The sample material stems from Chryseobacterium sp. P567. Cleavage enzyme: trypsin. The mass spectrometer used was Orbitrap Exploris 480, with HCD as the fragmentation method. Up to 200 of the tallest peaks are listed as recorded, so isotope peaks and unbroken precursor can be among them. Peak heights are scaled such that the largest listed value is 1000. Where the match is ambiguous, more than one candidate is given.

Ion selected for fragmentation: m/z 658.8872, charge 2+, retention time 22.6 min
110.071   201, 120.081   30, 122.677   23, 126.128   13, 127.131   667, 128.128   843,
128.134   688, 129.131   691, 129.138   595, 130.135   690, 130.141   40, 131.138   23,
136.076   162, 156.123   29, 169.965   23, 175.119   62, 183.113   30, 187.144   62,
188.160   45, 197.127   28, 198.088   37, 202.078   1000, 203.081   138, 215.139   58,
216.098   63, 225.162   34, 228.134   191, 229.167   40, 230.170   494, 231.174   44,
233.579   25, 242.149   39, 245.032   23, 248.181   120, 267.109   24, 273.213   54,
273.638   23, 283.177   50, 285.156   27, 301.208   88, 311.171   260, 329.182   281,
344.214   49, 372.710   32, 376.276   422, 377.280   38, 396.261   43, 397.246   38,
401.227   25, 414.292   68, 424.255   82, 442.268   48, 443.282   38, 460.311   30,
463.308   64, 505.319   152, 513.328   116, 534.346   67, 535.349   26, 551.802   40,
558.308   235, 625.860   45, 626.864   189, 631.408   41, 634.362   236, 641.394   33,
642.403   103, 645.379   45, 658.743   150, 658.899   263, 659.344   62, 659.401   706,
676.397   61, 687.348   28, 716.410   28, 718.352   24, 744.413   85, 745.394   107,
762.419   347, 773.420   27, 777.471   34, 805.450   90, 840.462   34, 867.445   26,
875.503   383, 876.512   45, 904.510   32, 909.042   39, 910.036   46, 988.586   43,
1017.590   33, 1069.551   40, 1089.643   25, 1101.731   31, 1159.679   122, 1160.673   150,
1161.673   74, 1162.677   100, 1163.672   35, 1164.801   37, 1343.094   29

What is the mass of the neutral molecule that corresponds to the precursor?
In daltons, 1315.760, from (m/z − 1.00728) × 2.

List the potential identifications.
INTIIQEEK[+229.1629]
Estimated confidence: 99%

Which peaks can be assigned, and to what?
128.128  tag reporter
129.131  tag reporter
130.135  tag reporter
128.134  tag reporter
127.131  tag reporter
129.138  tag reporter
230.170  intact tag
376.276  y(1)
875.503  y(5)
762.419  y(4)
329.182  b(3)
311.171  b(3)-H2O
634.362  y(3)
228.134  b(2)
505.319  y(2)
745.394  y(4)-NH3
744.413  y(4)-H2O
424.255  b(4)-H2O
442.268  b(4)
876.512  y(5) M+1
231.174  intact tag M+1
988.586  y(6)
130.141  tag reporter
377.280  y(1) M+1
372.710  y(4)-H2O^2
1089.643  y(7)
131.138  tag reporter
126.128  tag reporter

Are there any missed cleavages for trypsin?
It has none.

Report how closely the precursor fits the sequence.
The deviation from the calculated m/z of 658.8848 is +3.7 ppm.

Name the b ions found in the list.
b2, b3 and b4.